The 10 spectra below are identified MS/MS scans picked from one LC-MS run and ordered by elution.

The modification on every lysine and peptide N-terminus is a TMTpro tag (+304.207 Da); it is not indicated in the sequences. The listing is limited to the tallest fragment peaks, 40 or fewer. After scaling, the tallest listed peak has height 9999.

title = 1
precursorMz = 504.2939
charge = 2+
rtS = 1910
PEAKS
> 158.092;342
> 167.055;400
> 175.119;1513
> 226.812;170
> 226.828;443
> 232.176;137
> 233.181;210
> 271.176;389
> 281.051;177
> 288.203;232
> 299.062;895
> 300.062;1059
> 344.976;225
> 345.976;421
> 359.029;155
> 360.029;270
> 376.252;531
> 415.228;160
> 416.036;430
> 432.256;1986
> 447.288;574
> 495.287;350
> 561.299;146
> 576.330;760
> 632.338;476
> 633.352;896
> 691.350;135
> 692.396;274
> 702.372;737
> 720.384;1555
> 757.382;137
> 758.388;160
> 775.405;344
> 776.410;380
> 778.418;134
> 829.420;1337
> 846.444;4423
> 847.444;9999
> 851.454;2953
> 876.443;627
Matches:
1. AAEGSLR - 0.99
Residues whose order the peaks leave open: none
Peak labels: 158.09 = y1-17, 175.12 = y1, 271.18 = y2-17, 288.20 = y2, 376.25 = b1, 415.23 = y4-17, 432.26 = y4, 447.29 = b2, 495.29 = prec-18^2, 561.30 = y5, 576.33 = b3, 632.34 = y6, 633.35 = b4, 702.37 = b5-18, 720.38 = b5

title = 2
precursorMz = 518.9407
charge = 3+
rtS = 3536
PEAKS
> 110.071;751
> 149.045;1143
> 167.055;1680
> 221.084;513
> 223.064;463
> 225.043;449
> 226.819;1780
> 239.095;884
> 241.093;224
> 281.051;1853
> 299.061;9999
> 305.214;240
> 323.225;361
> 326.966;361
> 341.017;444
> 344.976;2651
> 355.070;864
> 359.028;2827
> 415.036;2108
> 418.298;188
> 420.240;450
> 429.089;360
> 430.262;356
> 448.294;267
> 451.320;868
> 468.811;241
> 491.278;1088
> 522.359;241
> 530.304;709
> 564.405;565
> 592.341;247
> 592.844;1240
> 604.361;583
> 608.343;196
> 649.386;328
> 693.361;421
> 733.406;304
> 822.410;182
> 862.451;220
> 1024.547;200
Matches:
1. DAIEEYGNAIR - 0.90
Residues whose order the peaks leave open: G7-R11
Peak labels: 305.21 = whole tag, 420.24 = b1, 491.28 = b2, 530.30 = y5, 604.36 = b3, 693.36 = y6, 733.41 = b4, 822.41 = y7, 862.45 = b5

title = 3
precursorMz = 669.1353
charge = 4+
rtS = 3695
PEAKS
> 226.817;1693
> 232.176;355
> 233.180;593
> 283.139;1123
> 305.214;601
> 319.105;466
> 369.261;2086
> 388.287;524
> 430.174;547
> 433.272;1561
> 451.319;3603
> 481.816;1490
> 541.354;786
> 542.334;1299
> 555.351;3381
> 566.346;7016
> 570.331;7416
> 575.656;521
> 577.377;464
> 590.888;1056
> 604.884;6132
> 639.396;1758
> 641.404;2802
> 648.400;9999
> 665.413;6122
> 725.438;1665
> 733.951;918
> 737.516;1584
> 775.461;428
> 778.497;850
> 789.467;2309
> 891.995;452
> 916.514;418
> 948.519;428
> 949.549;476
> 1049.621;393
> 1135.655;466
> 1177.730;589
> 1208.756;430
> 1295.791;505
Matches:
1. KPQFVSPGQM(ox)GNIVDK - 0.99
Residues whose order the peaks leave open: P2-Q3, P7-G8, M10-N12
Peak labels: 283.14 = internal PGQ, 305.21 = whole tag, 319.11 = internal M(ox)GN, 369.26 = b1^2, 430.17 = internal PGQM(ox), 451.32 = y1, 481.82 = b3^2, 555.35 = b4^2, 566.35 = y2, 604.88 = b5^2, 639.40 = b6-18^2, 648.40 = b6^2, 665.41 = y3, 725.44 = b8^2, 737.52 = b1, 778.50 = y4, 789.47 = b9^2, 948.52 = b12^2, 1208.76 = b5, 1295.79 = b6

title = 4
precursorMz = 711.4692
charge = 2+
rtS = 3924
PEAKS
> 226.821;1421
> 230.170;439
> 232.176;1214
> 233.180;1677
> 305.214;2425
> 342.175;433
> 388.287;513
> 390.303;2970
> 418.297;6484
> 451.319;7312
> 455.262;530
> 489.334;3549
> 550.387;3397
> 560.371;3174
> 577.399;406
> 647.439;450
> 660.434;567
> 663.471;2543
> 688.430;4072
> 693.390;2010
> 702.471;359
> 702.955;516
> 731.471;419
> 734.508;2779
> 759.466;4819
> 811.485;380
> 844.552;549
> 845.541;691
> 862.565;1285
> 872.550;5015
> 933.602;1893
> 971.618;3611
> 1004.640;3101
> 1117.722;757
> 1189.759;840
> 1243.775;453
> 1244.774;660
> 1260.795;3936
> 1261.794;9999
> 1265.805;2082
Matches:
1. IAAQALVK - 0.99
Residues whose order the peaks leave open: none
Peak labels: 305.21 = whole tag, 342.18 = internal AAQA, 390.30 = a1, 418.30 = b1, 451.32 = y1, 489.33 = b2, 550.39 = y2, 560.37 = b3, 660.43 = a4, 663.47 = y3, 688.43 = b4, 702.96 = prec-17^2, 731.47 = a5, 734.51 = y4, 759.47 = b5, 844.55 = a6, 845.54 = y5-17, 862.57 = y5, 872.55 = b6, 933.60 = y6, 971.62 = b7, 1004.64 = y7

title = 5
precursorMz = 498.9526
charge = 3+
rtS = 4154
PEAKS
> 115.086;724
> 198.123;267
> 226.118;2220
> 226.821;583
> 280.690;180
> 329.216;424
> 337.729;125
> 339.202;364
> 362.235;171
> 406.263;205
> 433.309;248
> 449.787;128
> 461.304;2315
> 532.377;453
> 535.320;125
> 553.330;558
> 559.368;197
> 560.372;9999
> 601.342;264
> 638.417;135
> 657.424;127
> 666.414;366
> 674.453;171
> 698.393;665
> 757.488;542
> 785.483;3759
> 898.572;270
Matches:
1. TFIMPGQQLR - 0.90
Residues whose order the peaks leave open: G6-R10
Peak labels: 406.26 = b1, 535.32 = b2-18, 553.33 = b2, 601.34 = y5, 638.42 = a3, 666.41 = b3, 698.39 = y6

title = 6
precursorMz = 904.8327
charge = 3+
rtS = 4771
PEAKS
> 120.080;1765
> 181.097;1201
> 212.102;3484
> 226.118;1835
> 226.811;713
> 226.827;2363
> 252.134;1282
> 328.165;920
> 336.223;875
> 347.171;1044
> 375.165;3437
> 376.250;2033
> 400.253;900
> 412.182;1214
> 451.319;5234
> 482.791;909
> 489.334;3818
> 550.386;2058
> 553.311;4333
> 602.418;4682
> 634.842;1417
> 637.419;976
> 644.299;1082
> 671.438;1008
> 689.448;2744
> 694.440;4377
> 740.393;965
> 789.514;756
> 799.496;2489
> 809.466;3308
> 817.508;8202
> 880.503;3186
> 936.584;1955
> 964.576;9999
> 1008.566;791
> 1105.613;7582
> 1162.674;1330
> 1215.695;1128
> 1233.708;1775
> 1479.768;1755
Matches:
1. ALLSQFPTAPNYPQADGSVK - 0.99
Residues whose order the peaks leave open: P7-T8, P10-N11
Peak labels: 120.08 = immonium F, 212.10 = internal PN, 226.12 = internal PQ, 375.17 = internal PNY, 376.25 = b1, 412.18 = internal PQAD, 451.32 = y1, 489.33 = b2, 550.39 = y2, 553.31 = y8^2, 602.42 = b3, 634.84 = y9^2, 637.42 = y3, 644.30 = internal PTAPNY, 671.44 = b4-18, 689.45 = b4, 694.44 = y4, 740.39 = y11^2, 789.51 = a5, 799.50 = b5-18, 809.47 = y5, 817.51 = b5, 880.50 = y6, 936.58 = a6, 964.58 = b6, 1008.57 = y7, 1105.61 = y8, 1162.67 = b8, 1215.70 = b9-18, 1233.71 = b9, 1479.77 = y11

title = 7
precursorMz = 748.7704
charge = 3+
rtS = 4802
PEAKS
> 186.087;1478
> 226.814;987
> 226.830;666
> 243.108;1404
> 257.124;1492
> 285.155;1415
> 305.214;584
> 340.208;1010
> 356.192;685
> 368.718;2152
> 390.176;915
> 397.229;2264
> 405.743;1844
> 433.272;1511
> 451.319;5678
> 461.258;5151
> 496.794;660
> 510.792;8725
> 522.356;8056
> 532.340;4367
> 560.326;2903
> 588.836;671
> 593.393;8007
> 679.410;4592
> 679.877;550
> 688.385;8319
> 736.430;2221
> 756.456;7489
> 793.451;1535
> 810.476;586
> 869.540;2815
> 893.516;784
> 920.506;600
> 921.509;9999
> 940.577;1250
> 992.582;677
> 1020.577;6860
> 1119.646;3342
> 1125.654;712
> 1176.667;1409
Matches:
1. QVFGGQVVGQALYAAK - 0.99
Residues whose order the peaks leave open: none
Peak labels: 186.09 = internal GQ, 243.11 = internal GGQ, 257.12 = internal GQA, 285.16 = internal GQV, 305.21 = whole tag, 356.19 = internal VGQA, 390.18 = internal FGGQ, 433.27 = b1, 451.32 = y1, 522.36 = y2, 532.34 = b2, 593.39 = y3, 679.41 = b3, 736.43 = b4, 756.46 = y4, 793.45 = b5, 869.54 = y5, 893.52 = a6, 921.51 = b6, 940.58 = y6, 992.58 = a7, 1020.58 = b7, 1119.65 = b8, 1125.65 = y8, 1176.67 = b9

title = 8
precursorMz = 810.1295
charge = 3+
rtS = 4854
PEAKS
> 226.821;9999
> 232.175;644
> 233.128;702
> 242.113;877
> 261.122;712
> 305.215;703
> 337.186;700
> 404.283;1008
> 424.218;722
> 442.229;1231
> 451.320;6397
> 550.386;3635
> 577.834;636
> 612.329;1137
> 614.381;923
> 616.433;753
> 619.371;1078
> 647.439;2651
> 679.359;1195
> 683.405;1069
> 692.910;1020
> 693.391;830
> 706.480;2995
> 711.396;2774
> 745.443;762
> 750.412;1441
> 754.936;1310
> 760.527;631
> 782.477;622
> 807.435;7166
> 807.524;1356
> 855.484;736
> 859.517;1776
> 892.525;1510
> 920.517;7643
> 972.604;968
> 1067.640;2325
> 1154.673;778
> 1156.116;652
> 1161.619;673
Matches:
1. GTVGMGIPGSISPYTGVVK - 0.99
Residues whose order the peaks leave open: G1-G4, P8-S10, P13-Y14, G16-V17
Peak labels: 233.13 = internal PY-28, 242.11 = internal PGS, 261.12 = internal PY, 305.22 = whole tag, 442.23 = internal PGSIS, 451.32 = y1, 550.39 = y2, 577.83 = y8^2, 619.37 = b4, 706.48 = y4, 750.41 = b5, 754.94 = y12^2, 807.44 = b6, 807.52 = y5, 892.53 = a7, 920.52 = b7, 1067.64 = y7, 1154.67 = y8, 1161.62 = b10

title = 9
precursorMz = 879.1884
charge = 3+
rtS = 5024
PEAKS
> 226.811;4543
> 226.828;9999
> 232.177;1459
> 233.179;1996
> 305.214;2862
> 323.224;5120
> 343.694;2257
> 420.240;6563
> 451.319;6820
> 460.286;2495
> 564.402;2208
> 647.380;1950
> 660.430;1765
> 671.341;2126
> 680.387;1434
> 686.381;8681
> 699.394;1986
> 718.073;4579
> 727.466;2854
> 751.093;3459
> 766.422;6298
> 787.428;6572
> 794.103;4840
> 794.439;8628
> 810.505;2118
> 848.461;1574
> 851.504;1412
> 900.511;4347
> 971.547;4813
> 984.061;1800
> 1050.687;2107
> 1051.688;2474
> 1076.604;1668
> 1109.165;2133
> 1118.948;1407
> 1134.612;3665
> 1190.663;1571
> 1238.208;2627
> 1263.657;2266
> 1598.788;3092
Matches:
1. DPAVDKYSTPLLYLK - 0.90
Residues whose order the peaks leave open: P2-Y7, S8-T9, P10-L12
Peak labels: 305.21 = whole tag, 420.24 = b1, 451.32 = y1, 564.40 = y2, 699.39 = b7^2, 727.47 = y3, 1050.69 = y6, 1051.69 = y6 M+1

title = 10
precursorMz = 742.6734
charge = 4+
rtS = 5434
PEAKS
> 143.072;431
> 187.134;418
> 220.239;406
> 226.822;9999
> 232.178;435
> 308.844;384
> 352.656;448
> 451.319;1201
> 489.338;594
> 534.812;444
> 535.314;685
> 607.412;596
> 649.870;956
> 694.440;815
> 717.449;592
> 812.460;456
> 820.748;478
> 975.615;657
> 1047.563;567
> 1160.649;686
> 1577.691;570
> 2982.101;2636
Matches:
1. AIIDSADGLPM(ox)VVYNIPALSGVK - 0.90
Residues whose order the peaks leave open: A1-I2, I3-D4, S5-G8, P10-I16, P17-L19, G21-V22
Peak labels: 451.32 = y1, 489.34 = b2, 607.41 = y3, 694.44 = y4, 717.45 = b4, 975.62 = y7, 1047.56 = b8, 1160.65 = b9

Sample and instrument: The protease here was trypsin. Measured on Orbitrap Fusion Lumos.